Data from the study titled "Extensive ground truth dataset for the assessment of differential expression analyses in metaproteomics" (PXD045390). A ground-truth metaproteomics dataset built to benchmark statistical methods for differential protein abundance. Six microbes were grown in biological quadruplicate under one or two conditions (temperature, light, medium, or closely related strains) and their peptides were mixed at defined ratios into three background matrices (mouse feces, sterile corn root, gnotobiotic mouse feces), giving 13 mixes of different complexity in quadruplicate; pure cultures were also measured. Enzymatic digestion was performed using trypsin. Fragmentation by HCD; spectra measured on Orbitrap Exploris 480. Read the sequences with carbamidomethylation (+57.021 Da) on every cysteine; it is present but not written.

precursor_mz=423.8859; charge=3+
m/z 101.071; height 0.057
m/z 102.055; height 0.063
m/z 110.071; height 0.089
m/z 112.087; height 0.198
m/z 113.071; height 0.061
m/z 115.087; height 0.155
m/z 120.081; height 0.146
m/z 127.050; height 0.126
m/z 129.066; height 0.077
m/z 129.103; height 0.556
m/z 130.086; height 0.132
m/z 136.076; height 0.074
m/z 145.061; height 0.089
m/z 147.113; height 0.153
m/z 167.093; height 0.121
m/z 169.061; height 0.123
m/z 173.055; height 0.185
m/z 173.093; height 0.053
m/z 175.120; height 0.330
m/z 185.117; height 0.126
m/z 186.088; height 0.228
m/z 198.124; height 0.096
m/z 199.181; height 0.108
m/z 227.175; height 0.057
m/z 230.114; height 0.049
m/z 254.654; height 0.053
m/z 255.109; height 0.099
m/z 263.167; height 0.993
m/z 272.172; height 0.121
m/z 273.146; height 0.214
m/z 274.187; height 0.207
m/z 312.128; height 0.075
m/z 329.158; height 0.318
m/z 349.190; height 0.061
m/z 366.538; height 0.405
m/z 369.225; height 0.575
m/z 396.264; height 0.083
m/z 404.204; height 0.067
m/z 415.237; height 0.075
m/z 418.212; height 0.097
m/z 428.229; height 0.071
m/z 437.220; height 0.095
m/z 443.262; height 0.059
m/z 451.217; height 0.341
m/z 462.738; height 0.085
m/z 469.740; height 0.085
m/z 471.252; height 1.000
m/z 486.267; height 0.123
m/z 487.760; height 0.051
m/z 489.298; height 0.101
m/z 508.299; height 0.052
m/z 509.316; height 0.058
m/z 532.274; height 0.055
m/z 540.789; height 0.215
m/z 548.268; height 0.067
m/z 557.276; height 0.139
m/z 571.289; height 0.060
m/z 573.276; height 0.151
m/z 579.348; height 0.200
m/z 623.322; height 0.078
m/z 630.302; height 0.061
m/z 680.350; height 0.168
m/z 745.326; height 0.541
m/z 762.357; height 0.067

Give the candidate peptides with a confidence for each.
1) GDRPFGDRPPR (very strong)

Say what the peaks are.
175.12 -> y1 | 272.17 -> y2 | 369.23 -> y3 | 185.12 -> y3 2+ | 263.17 -> y4 2+ | 349.19 -> y6 2+ | 471.25 -> y8 2+ | 366.54 -> y9 3+ | 173.06 -> b2 | 329.16 -> b3 | 573.28 -> b5 | 630.30 -> b6 | 745.33 -> b7 | 451.22 -> b8 2+ | 548.27 -> b10 2+ | 508.30 -> y4-NH3 | 254.65 -> y4-NH3 2+ | 623.32 -> y5-NH3 | 680.35 -> y6-NH3 | 462.74 -> y8-NH3 2+ | 540.79 -> y9-NH3 2+ | 312.13 -> b3-NH3 | 145.06 -> a2 | 418.21 -> precursor-NH3 3+ | 112.09 -> Imm-R-NH3 | 120.08 -> Imm-F